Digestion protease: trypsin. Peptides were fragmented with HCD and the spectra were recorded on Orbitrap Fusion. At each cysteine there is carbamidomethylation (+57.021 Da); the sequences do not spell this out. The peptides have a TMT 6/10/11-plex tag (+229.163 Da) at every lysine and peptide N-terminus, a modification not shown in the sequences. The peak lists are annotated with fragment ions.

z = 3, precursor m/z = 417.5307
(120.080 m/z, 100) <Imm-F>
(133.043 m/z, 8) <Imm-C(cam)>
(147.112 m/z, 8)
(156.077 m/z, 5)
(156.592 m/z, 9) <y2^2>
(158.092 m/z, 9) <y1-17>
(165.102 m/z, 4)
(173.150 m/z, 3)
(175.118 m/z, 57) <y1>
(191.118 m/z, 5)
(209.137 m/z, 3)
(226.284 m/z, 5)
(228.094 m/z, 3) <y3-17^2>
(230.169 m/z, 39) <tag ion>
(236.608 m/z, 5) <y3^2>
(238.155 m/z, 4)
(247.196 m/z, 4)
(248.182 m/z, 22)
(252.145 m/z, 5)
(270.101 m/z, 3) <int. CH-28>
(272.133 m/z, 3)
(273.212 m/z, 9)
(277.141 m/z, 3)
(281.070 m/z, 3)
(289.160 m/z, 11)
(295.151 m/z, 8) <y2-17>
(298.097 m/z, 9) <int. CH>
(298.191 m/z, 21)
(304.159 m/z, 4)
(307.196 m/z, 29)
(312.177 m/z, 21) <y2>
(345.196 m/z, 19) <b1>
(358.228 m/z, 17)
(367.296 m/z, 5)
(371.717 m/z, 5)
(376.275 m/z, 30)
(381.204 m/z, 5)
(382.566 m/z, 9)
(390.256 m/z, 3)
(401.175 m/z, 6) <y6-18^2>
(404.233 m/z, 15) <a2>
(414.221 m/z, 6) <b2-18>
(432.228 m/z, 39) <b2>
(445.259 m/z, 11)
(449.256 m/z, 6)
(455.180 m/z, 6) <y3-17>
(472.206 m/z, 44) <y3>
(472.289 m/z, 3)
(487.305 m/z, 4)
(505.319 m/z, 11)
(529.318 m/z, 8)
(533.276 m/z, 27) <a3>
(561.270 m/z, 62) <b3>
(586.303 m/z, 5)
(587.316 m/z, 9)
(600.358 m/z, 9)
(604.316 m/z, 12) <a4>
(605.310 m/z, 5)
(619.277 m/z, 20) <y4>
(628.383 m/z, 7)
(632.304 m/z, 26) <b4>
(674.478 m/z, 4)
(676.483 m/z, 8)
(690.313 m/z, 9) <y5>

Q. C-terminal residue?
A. R, that is, arginine.

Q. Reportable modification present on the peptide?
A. No.

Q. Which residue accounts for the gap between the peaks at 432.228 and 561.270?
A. Measured gap 129.042 versus residue mass 129.043: a match to glutamate (E).

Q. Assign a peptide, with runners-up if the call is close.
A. DSEAFCHR
ID confidence: 0.99

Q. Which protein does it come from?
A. Cartilage-associated protein (CRTAP, O75718), residues 79 to 86.